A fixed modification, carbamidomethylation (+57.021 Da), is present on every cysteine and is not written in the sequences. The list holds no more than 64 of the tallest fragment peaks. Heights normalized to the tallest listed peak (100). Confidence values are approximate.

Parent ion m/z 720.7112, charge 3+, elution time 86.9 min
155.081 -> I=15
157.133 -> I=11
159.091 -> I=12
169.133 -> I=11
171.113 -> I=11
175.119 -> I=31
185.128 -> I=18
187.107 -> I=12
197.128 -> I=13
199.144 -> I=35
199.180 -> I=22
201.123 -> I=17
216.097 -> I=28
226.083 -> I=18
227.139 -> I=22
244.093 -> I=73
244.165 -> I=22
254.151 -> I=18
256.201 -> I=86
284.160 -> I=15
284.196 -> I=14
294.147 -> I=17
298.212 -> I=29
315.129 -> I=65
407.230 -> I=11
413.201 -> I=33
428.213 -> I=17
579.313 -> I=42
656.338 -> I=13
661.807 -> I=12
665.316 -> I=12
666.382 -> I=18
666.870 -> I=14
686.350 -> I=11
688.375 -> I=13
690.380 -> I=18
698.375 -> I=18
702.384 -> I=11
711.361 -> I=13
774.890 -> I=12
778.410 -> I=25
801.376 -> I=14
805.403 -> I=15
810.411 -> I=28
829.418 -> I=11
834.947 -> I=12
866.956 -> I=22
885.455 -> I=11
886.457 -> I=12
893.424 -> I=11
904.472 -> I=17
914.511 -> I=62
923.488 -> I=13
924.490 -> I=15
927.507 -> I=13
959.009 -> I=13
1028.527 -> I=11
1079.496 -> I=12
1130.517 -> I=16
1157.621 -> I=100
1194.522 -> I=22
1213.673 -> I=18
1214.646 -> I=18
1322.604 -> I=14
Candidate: NEALIALLKDGEDLEELM(ox)K
P(correct): 0.99
Cleavages seen: 13 of 18; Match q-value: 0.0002; Observed mass: 2159.112 Da
Interpreted peaks: 294.147 y2; 407.230 y3; 665.316 y5; 778.410 y6; 893.424 y7; 1079.496 y9; 1194.522 y10; 1322.604 y11; 661.807 y11^2; 774.890 y13^2; 810.411 y14^2; 866.956 y15^2; 923.488 y16^2; 959.009 y17^2; 244.093 b2; 315.129 b3; 428.213 b4; 1130.517 y10-CH4SO; 226.083 b2-H2O; 216.097 a2; 298.212 int ALI

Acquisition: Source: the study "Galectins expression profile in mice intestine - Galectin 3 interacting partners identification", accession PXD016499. The biological source of the sample is Mus musculus. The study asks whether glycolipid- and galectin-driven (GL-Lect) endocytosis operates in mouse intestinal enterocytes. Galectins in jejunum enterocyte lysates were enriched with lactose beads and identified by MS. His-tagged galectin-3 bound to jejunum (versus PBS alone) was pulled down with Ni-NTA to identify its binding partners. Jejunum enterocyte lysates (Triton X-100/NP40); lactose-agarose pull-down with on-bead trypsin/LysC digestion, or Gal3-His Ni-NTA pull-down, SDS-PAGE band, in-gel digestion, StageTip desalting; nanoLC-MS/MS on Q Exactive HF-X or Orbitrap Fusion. Digest: trypsin. Tandem mass spectra were obtained by HCD.